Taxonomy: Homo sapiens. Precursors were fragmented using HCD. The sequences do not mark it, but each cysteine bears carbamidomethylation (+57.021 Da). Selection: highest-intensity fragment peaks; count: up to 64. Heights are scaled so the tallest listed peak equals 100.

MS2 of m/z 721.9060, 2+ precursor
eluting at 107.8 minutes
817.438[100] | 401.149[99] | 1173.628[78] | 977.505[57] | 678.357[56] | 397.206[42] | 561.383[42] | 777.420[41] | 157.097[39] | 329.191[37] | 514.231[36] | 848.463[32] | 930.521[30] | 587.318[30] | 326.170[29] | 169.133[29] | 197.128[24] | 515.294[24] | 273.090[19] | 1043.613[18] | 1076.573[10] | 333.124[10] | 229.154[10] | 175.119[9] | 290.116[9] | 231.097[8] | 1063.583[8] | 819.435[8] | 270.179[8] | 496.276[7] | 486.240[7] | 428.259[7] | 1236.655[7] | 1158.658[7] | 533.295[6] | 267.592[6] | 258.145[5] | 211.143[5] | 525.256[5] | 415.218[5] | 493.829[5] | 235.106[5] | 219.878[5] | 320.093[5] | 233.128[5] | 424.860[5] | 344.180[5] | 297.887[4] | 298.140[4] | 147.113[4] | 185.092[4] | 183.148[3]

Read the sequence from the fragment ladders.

Neutral precursor mass: 1441.797 Da, from m/z 721.9060 at charge 2+.

y ions, from the C-terminus, starting at water plus a proton (19.018):
y1 175.119: +156.101 = R
y3 329.191: +154.072 = possibly G + P (order not shown)
y4 428.259: +99.068 = V
y5 515.294: +87.035 = S
y6 678.357: +163.063 = Y
y7 777.420: +99.063 = V
y8 848.463: +71.043 = A
y9 977.505: +129.042 = E
y10 1076.573: +99.068 = V
y11 1173.628: +97.055 = P
What remains between the final y ion and the whole peptide (MH+)? 269.18 = possibly L/I + R (order not shown)

Starting from a proton (1.007), the b series reads from the N-terminus:
b? 157.097: +156.090 = possibly R, or G + V (order not shown)
b? 270.179: +113.082 = L/I

Partial sequence: [156.090 Da]LPVEAVYSV[154.072 Da]R. Each L may be isoleucine.

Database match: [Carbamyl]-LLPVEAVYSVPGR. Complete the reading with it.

156.090: [Carbamyl]-L, 156.090 by calculation
154.072: PG, 154.074 by calculation
Total: 1441.793 Da calculated, 1441.797 Da from the precursor.

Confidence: 99%
Identified fragments:
  157.097 b1
  169.133 int PV-CO
  175.119 y1
  183.148 int LP-CO
  197.128 int PV
  211.143 int LP
  270.179 b2
  326.170 int PVE
  329.191 y3
  397.206 int PVEA
  428.259 y4
  496.276 int PVEAV
  515.294 y5
  587.318 y11(2+)
  678.357 y6
  777.420 y7
  848.463 y8
  977.505 y9
  1076.573 y10
  1173.628 y11